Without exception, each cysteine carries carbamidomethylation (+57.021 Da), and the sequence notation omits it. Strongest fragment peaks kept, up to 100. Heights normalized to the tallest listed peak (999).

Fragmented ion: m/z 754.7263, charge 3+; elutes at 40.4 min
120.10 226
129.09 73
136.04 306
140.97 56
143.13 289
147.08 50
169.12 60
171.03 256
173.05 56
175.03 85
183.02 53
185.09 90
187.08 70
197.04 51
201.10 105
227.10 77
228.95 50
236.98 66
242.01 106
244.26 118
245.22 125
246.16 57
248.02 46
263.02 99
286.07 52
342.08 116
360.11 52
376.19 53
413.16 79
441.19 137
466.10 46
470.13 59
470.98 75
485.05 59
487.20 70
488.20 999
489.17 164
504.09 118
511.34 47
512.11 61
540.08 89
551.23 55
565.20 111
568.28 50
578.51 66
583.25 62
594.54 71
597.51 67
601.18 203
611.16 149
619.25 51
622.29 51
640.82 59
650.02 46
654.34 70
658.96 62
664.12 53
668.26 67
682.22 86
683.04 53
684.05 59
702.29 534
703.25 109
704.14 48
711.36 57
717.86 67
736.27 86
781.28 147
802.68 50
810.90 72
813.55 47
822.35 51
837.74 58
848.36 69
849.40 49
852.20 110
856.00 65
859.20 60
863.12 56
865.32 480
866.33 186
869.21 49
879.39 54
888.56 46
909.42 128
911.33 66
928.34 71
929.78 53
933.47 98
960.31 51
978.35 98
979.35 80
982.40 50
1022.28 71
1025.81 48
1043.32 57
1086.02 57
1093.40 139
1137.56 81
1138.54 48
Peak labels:
y1 +R 175.03
y4 +PSE 488.20
y5 +I 601.18
y6 +T 702.29
y7 +Y 865.32
y8 +I 978.35
y9 +D 1093.40
b2 +GI 171.03
b3 +A 242.01
b7 682.22
b8 +V 781.28
b9 +A 852.20
b10 +G 909.42
y2-H2O 286.07
y4-H2O 470.13
b6-H2O 565.20
imm F 120.10
imm Y 136.04
y4 isotope 489.17
y6 isotope 703.25
y7 isotope 866.33
Rank 1: GIAPEDVVAGLFDIYTIPSER
ID confidence: 0.99
Runners-up: none in contention
PTMs: none; Elemental formula: C103H160N24O33; Share of listed intensity explained: 45%; Source protein: Sister chromatid cohesion protein DCC1 (Dmel\CG11788, Q4V3Z5); Taxon: Drosophila melanogaster; Order not fixed by the main ion series: G1-I2, P4-V7, L11-F12, P18-E20

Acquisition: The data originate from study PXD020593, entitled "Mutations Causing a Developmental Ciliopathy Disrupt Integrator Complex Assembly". Species listed for the study: Drosophila melanogaster and Homo sapiens. The enzyme used for digestion was trypsin. Acquisition was done on Orbitrap Fusion. Fragment tolerance: 0.5 m/z.